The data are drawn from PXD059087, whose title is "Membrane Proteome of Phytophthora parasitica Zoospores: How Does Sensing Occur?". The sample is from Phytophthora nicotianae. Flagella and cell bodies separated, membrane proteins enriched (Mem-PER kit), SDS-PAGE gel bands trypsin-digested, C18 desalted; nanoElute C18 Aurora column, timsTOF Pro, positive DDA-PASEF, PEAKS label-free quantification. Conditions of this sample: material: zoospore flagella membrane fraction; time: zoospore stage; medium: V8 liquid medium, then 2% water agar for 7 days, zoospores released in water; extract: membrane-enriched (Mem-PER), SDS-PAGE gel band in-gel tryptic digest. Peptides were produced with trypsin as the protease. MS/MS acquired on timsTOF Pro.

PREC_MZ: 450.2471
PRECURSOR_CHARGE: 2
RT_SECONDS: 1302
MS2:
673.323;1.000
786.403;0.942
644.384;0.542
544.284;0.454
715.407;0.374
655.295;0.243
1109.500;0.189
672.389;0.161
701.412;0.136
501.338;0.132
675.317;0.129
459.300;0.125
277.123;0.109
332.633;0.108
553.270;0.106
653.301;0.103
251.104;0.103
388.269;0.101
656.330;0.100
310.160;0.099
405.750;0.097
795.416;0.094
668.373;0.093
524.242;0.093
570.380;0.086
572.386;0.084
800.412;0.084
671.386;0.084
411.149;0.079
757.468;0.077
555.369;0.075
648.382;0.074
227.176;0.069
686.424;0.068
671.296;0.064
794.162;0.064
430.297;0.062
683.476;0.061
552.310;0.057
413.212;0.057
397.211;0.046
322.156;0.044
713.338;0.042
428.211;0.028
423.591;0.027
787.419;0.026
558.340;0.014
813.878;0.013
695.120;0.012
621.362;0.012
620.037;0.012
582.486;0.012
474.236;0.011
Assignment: LIEFYSK
Assignment confidence: 45%
Could also be: ILEFYSK, probability 45%
The sequence fits with Ile and with Leu.
Observed mass: 898.480 Da
Identified fragments for the leading candidate:
397.21 → y3 +YSK
544.28 → y4 +F
673.32 → y5 +E
786.40 → y6 +I
227.18 → b2 +LI
553.27 → internal IEFY